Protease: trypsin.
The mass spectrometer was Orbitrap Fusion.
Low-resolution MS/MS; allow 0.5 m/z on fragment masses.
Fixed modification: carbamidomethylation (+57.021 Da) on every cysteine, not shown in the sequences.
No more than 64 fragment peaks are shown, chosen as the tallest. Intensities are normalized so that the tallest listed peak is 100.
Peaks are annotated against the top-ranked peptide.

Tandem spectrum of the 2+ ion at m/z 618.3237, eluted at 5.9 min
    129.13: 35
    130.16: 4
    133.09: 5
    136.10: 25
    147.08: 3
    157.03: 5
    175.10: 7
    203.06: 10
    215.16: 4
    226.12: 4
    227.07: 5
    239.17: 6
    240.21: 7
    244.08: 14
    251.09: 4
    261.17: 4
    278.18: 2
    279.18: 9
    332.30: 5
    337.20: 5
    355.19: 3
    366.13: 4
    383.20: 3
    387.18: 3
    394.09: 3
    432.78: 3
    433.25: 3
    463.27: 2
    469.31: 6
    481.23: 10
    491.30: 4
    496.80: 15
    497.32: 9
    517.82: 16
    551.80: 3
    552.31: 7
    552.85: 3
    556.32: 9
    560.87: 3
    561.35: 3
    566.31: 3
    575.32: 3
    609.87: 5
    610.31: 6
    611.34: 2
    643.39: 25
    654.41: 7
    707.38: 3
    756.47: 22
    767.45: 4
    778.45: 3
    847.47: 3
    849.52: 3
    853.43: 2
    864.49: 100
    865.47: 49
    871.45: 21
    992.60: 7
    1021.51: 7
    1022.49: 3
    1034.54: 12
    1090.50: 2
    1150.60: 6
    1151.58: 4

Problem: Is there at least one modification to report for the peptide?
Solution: Negative.

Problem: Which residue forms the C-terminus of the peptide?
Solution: It is arginine (R).

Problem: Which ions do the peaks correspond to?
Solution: y(7) at 864.49 | y(7) isotope at 865.47 | immonium Y at 136.10 | y(8) 2+ at 496.80 | b(2) at 244.08 | y(8) at 992.60 | y(1) at 175.10 | y(5) at 654.41 | b(4) at 469.31 | b(2)-NH3 at 227.07 | y(6) at 767.45 | y(4) at 491.30 | b(2)-H2O at 226.12 | y(7) 2+ at 432.78 | y(7)-NH3 at 847.47 | b(3)-NH3 at 355.19 | y(9) 2+ at 560.87

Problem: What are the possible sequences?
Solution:
1. DQKPLYTQSR, 0.99

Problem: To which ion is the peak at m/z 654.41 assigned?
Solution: Ion: y(5). m/z: 654.41. Corresponds to the last 5 residues (YTQSR), charge 1+.

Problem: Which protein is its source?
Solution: Hsp20/alpha crystallin family protein (Nmar_1406, A9A3P0), residues 84 to 93.

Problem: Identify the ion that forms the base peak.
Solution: It is y(7) at m/z 864.49: the last 7 residues (PLYTQSR), charge 1+.